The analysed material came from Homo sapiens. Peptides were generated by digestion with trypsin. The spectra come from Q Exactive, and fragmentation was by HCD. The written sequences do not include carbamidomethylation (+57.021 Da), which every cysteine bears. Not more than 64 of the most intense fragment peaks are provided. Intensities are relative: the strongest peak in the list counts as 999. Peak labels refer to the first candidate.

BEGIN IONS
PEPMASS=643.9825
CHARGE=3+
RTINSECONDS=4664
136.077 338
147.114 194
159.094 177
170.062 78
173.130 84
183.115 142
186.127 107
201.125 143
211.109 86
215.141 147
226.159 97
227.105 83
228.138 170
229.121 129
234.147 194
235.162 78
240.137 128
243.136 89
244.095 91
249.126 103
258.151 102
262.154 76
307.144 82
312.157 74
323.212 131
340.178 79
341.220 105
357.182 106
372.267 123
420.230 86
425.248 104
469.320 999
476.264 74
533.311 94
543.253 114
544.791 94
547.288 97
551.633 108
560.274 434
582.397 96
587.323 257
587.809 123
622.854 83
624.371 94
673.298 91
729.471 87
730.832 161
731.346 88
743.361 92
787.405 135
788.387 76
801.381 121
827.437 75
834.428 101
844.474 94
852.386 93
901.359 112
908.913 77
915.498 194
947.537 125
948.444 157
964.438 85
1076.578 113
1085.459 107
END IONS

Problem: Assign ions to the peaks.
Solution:
| m/z | ion |
|---|---|
| 147.11 | y1 +K |
| 234.15 | y2 +S |
| 560.27 | y5 +PND |
| 788.39 | y7 +ID |
| 1085.46 | y9 +HC |
| 543.25 | y9 2+ |
| 730.83 | y12 2+ +DLF |
| 908.91 | y15 2+ +NEI |
| 228.14 | b2 +LN |
| 357.18 | b3 +E |
| 211.11 | b2-NH3 |
| 827.44 | b7-H2O |

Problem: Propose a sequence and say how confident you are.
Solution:
  LNEIDLFHCIDPNDSK, probability 99%

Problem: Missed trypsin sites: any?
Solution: There are none.

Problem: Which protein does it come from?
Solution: Prostaglandin E synthase 3 (PTGES3, Q15185), residues 50 to 65.

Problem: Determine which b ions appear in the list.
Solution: b2 and b3.

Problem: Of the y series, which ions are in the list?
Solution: y1, y2, y5, y7, y9, y12 and y15.